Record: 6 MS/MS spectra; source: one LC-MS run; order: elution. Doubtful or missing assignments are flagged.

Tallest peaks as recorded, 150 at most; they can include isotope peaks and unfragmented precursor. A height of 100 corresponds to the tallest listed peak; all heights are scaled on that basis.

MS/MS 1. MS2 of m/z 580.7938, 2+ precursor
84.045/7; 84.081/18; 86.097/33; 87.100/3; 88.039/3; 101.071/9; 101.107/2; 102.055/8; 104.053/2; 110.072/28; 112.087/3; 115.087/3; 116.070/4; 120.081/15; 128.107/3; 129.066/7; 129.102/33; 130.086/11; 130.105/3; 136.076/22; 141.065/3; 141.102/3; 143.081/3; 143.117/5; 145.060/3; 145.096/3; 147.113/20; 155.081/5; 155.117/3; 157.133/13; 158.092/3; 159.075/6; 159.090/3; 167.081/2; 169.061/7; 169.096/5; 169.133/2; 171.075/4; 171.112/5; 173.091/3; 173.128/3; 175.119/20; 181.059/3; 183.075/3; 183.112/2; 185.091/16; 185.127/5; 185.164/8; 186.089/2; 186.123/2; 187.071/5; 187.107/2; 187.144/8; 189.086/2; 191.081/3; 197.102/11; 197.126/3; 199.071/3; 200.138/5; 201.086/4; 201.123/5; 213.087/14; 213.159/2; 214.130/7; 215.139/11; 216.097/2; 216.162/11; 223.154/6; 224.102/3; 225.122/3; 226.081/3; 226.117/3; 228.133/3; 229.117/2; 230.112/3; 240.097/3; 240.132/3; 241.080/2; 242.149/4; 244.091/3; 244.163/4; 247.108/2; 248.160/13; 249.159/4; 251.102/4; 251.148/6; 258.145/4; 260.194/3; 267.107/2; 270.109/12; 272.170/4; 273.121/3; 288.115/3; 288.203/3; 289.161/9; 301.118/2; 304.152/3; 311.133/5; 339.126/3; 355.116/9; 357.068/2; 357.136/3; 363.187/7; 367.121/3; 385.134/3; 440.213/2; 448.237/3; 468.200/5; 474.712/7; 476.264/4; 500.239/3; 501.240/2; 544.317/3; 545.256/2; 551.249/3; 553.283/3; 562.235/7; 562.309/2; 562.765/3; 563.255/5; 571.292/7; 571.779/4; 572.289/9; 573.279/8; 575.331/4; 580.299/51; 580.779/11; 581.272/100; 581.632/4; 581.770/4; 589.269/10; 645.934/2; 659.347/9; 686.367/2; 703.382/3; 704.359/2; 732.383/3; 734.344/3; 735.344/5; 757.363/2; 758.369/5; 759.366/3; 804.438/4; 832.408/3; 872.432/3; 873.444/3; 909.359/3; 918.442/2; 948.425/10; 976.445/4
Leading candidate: (+26)-ADGSTQVIDTK
Confidence: good, 85%
Modified residues: an acetaldehyde adduct on the N-terminus
Theoretical neutral mass: 1159.5721 Da
Source protein: Dihydrolipoyl dehydrogenase, mitochondrial (Dld, O08749)
Measured neutral mass: 1159.573 Da
Assignments: 86.097 is immonium L/I, 129.102 is y1-H2O+, 147.113 is y1+, 84.081 is immonium K-NH3, 185.091 is a2+, 213.087 is b2+, 248.160 is y2+, 270.109 is b3+, 130.086 is y1-NH3+, 101.071 is immonium Q, 363.187 is y3+, 84.045 is immonium Q-NH3, 476.264 is y4+, 571.779 is precursor-H2O++, 575.331 is y5+, 804.438 is y7+, 339.126 is b4-H2O+, 87.100 is immonium L/I M+1, 357.136 is b4+, 88.039 is immonium D, 130.105 is y1-H2O+ M+1, 686.367 is y6-NH3+, 101.107 is immonium K

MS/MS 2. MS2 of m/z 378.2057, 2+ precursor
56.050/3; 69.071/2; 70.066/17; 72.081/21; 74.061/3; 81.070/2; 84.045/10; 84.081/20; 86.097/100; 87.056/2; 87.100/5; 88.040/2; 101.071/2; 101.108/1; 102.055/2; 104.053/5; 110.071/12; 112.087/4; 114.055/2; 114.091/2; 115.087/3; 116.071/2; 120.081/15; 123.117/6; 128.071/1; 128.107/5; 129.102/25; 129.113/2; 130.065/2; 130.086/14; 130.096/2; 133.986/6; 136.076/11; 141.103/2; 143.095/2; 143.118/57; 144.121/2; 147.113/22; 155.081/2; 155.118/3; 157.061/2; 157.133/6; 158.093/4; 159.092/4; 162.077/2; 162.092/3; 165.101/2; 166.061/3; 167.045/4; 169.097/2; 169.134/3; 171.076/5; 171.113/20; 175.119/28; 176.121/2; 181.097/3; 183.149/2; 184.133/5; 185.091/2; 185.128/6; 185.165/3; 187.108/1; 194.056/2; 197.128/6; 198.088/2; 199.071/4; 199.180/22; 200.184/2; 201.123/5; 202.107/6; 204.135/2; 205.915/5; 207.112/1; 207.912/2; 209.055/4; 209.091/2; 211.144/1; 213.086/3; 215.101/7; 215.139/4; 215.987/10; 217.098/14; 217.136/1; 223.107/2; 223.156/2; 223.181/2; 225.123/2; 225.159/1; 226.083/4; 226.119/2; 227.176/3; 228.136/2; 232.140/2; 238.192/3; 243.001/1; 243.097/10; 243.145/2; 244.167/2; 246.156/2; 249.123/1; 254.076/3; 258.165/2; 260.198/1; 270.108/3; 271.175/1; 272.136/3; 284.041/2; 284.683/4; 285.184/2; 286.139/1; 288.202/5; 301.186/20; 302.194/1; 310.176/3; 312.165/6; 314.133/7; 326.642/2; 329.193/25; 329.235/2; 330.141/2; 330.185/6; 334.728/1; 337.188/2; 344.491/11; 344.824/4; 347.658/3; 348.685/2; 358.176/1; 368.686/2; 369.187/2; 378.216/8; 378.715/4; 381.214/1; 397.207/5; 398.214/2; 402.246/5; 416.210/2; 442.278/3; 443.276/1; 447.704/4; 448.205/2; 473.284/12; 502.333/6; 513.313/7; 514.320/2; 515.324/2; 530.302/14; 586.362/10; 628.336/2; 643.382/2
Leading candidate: (+26)-TDAIPGR
Confidence: fair, 70%
Measured neutral mass: 754.397 Da
Assignments: 86.097 is immonium L/I, 175.119 is y1+, 329.193 is y3+, 70.066 is immonium P, 243.097 is b2+, 513.313 is y5+, 215.101 is a2+, 314.133 is b3+, 312.165 is y3-NH3+, 397.207 is int DAIP, 87.100 is immonium L/I M+1, 158.093 is y1-NH3+, 112.087 is immonium R-NH3, 442.278 is y4+, 74.061 is immonium T, 514.320 is y5+ M+1, 628.336 is y6+, 232.140 is y2+, 129.113 is immonium R, 176.121 is y1+ M+1, 88.040 is immonium D, 515.324 is y5+ M+2, 398.214 is int DAIP M+1, 128.071 is b1+, 286.139 is a3+

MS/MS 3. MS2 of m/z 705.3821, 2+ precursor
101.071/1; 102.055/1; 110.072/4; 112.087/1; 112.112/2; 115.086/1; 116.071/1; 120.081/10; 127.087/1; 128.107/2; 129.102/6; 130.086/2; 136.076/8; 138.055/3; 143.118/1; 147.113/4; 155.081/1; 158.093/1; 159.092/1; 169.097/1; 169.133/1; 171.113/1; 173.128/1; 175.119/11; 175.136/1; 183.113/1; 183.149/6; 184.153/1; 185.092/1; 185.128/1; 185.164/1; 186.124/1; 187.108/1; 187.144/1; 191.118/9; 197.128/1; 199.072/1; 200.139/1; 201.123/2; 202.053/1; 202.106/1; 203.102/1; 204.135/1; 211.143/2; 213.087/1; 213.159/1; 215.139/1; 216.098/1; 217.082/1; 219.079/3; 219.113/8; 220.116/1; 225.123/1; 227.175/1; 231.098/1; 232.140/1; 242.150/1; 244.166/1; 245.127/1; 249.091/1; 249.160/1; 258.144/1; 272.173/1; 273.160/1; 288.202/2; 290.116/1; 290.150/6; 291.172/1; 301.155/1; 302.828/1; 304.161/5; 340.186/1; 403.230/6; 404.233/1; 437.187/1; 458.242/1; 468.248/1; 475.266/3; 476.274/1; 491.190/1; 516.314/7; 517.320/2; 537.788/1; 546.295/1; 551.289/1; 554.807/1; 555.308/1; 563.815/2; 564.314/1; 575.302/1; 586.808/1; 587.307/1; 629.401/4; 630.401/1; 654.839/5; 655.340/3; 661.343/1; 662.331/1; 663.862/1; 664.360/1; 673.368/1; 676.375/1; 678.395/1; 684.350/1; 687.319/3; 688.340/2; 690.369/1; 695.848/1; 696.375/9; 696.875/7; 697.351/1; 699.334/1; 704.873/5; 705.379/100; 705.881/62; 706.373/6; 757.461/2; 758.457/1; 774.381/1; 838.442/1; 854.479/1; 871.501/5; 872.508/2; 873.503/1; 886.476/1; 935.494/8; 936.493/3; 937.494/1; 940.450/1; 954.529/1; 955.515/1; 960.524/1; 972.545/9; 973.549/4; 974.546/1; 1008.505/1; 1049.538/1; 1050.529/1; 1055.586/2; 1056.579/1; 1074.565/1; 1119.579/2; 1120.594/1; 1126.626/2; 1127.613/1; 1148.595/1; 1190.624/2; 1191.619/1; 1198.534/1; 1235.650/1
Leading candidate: (ac)-LYRPGSVAYVSR
Confidence: speculative, 25%
Measured neutral mass: 1408.750 Da
Assignments: 705.379 is precursor++, 705.881 is precursor++ M+1, 175.119 is y1+, 696.375 is precursor-H2O++, 935.494 is y9+, 136.076 is immonium Y, 696.875 is precursor-H2O++ M+1, 936.493 is y9+ M+1, 475.266 is b3+, 128.107 is a1+, 245.127 is y2-NH3+, 1049.538 is b9+, 886.476 is b8+, 158.093 is y1-NH3+, 937.494 is y9+ M+2, 1074.565 is y10-NH3+, 458.242 is b3-NH3+, 112.087 is immonium R-NH3, 676.375 is y6-H2O+, 301.155 is b2-H2O+, 468.248 is y9++, 537.788 is y10-NH3++, 838.442 is y8+, 291.172 is a2+, 1235.650 is b11+, 258.144 is int SVA, 476.274 is b3+ M+1, 546.295 is y10++

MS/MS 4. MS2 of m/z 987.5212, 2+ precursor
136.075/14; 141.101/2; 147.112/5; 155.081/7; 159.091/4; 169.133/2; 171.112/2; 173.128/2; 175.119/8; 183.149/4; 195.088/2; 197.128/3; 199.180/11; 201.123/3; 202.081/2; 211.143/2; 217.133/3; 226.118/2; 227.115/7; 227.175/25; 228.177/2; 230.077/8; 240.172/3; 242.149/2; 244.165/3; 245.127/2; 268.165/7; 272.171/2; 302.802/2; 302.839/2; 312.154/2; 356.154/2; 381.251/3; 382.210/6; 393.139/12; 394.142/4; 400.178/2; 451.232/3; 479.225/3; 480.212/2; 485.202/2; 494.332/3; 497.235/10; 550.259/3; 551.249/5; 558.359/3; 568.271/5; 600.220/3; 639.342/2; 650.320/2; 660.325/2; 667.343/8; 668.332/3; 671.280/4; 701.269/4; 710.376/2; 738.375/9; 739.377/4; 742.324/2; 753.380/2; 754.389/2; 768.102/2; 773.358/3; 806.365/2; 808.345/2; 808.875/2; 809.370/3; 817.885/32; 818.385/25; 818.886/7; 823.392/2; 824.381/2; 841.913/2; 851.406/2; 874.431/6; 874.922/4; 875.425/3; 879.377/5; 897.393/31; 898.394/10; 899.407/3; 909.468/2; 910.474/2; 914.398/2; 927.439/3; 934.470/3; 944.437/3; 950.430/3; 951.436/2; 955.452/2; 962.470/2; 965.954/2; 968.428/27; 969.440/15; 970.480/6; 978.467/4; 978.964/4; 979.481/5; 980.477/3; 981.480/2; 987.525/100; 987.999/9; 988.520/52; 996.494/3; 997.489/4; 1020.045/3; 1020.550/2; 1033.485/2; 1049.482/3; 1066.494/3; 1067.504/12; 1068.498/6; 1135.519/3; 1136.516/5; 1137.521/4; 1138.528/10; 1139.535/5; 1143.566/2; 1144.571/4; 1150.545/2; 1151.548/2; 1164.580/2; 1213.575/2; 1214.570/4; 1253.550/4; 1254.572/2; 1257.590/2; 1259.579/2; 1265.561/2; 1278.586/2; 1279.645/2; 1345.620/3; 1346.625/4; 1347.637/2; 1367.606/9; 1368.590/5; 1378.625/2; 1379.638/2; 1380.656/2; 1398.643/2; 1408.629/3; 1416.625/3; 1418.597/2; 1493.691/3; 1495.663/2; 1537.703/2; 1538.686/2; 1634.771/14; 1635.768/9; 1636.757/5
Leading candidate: ILIPGINDAVAPVTDEEHA
Confidence: good, 90%
Modified residues: none
Theoretical neutral mass: 1973.0106 Da
Source protein: Cytosolic non-specific dipeptidase (Cndp2, Q9D1A2)
Measured neutral mass: 1973.028 Da
Assignments: 817.885 is y16++, 897.393 is y8+, 968.428 is y9+, 818.385 is y16++ M+1, 227.175 is b2+, 969.440 is y9+ M+1, 1634.771 is y16+, 1067.504 is y10+, 199.180 is a2+, 898.394 is y8+ M+1, 1138.528 is y11+, 497.235 is int PGIND, 1635.768 is y16+ M+1, 1367.606 is y13+, 230.077 is int ND, 227.115 is y2+, 155.081 is int PG, 818.886 is y16++ M+2, 268.165 is int IPG, 382.210 is int PGIN, 874.431 is y17++, 879.377 is y8-H2O+, 1139.535 is y11+ M+1, 568.271 is int PGINDA, 183.149 is int IP-CO, 1253.550 is y12+, 701.269 is y6+, 809.370 is y16-NH3++, 201.123 is int VT, 950.430 is y9-H2O+, 197.128 is int PV, 934.470 is b18-NH3++, 494.332 is b5+, 1049.482 is y10-H2O+, 381.251 is int LIPG, 600.220 is y5+, 169.133 is int PV-CO, 1537.703 is y15+, 356.154 is y3+, 951.436 is y9-H2O+ M+1, 808.875 is y16-H2O++, 242.149 is int AVA, 211.143 is int IP, 228.177 is b2+ M+1, 171.112 is int GI, 202.081 is int ND-CO, 485.202 is y4+, 173.128 is int VT-CO

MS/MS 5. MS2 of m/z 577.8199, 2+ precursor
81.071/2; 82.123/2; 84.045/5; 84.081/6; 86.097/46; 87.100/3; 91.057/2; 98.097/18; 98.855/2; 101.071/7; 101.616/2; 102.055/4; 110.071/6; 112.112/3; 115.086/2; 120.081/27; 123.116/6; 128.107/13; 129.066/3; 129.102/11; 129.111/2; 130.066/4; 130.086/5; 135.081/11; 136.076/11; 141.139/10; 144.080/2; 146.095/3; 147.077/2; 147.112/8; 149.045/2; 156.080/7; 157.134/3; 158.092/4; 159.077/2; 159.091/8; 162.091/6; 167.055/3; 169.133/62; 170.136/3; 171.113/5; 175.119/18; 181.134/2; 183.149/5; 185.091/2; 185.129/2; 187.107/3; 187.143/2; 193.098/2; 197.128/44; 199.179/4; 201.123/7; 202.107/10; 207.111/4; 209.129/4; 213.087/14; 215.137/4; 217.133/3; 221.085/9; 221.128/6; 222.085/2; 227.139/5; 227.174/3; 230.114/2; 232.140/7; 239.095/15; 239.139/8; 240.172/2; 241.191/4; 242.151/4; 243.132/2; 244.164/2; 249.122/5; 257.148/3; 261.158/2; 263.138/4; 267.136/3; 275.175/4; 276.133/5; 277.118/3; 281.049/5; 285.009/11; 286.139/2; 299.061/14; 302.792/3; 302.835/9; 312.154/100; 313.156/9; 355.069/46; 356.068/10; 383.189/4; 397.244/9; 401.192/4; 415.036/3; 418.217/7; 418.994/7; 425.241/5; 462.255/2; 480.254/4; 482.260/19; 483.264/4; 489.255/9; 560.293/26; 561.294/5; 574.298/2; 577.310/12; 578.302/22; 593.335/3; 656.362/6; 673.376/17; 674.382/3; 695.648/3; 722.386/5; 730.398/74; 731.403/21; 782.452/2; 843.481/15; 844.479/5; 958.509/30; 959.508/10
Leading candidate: (+26)-VADIGLAAWGR
Confidence: good, 90%
Modified residues: an acetaldehyde adduct on the N-terminus
Theoretical neutral mass: 1153.6244 Da
Measured neutral mass: 1153.625 Da
Assignments: 312.154 is b3+, 730.398 is y7+, 169.133 is a2+, 86.097 is immonium L/I, 197.128 is b2+, 958.509 is y9+, 560.293 is y5+, 731.403 is y7+ M+1, 482.260 is b5+, 175.119 is y1+, 98.097 is a1+, 673.376 is y6+, 843.481 is y8+, 959.508 is y9+ M+1, 489.255 is y4+, 397.244 is a4+, 313.156 is b3+ M+1, 159.091 is immonium W, 418.217 is y3+, 232.140 is y2+, 561.294 is y5+ M+1, 844.479 is y8+ M+1, 425.241 is b4+, 171.113 is int IG, 401.192 is y3-NH3+, 242.151 is int GLA, 158.092 is y1-NH3+, 483.264 is b5+ M+1, 170.136 is a2+ M+1, 157.134 is int LA-CO, 674.382 is y6+ M+1, 87.100 is immonium L/I M+1, 185.129 is int LA, 286.139 is int DIG

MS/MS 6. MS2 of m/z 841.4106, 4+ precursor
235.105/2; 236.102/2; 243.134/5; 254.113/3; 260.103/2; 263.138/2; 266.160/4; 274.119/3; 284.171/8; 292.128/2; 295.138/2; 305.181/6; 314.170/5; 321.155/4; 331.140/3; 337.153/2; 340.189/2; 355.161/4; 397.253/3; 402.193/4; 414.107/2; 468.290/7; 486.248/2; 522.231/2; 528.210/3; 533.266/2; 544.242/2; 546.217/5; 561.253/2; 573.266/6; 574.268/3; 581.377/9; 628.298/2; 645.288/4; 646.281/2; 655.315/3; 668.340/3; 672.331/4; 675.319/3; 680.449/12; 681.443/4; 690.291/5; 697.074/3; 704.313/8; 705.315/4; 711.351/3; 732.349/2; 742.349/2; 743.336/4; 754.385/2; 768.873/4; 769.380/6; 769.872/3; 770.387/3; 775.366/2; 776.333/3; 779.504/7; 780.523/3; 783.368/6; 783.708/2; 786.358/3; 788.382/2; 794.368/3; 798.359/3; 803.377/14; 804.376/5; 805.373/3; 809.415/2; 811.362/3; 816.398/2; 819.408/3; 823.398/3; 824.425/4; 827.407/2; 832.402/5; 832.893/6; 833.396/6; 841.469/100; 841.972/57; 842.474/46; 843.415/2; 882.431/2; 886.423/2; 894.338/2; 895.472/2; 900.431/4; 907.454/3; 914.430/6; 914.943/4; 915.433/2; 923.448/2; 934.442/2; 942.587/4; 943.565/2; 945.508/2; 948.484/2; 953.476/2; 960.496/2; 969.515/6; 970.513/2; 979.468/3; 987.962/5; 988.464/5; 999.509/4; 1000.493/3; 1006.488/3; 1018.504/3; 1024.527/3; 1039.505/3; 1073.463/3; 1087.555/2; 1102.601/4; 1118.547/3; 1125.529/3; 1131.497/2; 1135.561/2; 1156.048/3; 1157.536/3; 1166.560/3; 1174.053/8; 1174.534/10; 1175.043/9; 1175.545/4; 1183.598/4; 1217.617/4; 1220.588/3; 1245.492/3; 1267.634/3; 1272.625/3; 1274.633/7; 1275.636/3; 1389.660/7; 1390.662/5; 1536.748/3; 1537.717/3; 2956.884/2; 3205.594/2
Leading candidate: IEAMQMVP(ox)VPSSTFGSFFDGDC(cam)YVVLAIHK with an M+1 precursor
Confidence: tentative, 55%
Alternatives: IEAMQMVPVP(ox)SSTFGSFFDGDC(cam)YVVLAIHK with an M+1 precursor (speculative, 35%)
Source protein: Villin-1 (Vil1, Q62468)
Measured neutral mass: 3361.613 Da (M+1 peak)
Assignments, taking the likeliest candidate: 803.377 is b7+, 680.449 is y6+, 581.377 is y5+, 704.313 is b6+, 1174.053 is y21++, 284.171 is y2+, 468.290 is y4+, 1274.633 is y11+, 1389.660 is y12+, 779.504 is y7+, 769.380 is y13++ M+1, 573.266 is b5+, 914.430 is y16++, 987.962 is y17++, 988.464 is y17++ M+1, 1390.662 is y12+ M+1, 314.170 is b3+, 804.376 is b7+ M+1, 243.134 is b2+, 1102.601 is y9+, 705.315 is b6+ M+1, 768.873 is y13++, 942.587 is y8+, 266.160 is y2-H2O+, 1217.617 is y10+, 1536.748 is y13+, 786.358 is b7-NH3+, 574.268 is b5+ M+1, 1275.636 is y11+ M+1, 397.253 is y3+, 1125.529 is y20++, 274.119 is int FGS-H2O, 805.373 is b7+ M+2, 331.140 is int AMQ, 979.468 is y17-NH3++, 292.128 is int FGS

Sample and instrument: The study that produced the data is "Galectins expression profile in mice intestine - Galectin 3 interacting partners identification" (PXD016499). Sampled organism(s): Mus musculus. Conditions of this sample: strain: C57BL/6; material: jejunum enterocytes. Proteolysis was carried out with trypsin. Fragmented by HCD.